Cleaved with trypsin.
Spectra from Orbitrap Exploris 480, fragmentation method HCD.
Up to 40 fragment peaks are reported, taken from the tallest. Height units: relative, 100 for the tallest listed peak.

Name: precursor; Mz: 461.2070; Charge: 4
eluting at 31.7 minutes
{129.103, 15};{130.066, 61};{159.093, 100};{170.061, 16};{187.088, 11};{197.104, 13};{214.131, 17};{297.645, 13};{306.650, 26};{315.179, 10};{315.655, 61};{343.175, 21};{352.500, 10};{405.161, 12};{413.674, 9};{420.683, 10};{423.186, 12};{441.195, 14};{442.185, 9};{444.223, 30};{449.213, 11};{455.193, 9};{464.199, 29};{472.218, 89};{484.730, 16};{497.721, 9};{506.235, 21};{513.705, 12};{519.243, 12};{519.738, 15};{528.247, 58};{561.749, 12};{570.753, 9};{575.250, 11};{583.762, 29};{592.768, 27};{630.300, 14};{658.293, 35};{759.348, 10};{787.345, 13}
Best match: no peptide assigned
Neutral mass: 1840.799 Da